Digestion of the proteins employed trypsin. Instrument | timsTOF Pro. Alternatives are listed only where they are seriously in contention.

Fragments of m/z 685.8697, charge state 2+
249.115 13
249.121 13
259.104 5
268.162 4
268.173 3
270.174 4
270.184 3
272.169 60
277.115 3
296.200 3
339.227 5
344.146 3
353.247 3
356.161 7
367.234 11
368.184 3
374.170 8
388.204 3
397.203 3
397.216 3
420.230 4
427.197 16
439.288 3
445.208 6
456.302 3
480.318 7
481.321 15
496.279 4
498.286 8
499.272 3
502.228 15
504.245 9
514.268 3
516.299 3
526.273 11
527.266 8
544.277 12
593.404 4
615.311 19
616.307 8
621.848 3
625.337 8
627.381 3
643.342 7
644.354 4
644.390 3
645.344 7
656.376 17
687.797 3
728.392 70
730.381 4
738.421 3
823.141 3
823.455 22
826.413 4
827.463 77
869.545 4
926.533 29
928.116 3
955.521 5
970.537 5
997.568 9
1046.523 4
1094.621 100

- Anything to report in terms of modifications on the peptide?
  Modifications to report: none.

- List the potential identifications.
  1. EFPAVVLLDDPR: confident, 99%

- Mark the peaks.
  249.121: a2
259.104: b2-18
272.169: y2
277.115: b2
344.146: internal LDD
356.161: b3-18
367.234: internal PAVV
374.170: b3
427.197: b4-18
445.208: b4
480.318: internal PAVVL
502.228: y4
526.273: b5-18
544.277: b5
593.404: internal PAVVLL
615.311: y5
625.337: b6-18
643.342: b6
728.392: y6
738.421: b7-18
827.463: y7
926.533: y8
997.568: y9
1094.621: y10

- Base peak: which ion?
  The peak at m/z 1094.621 comes from y10, that is, the last 10 residues (PAVVLLDDPR), charge 1+.

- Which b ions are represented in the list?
  b2, b3, b4, b5 and b6.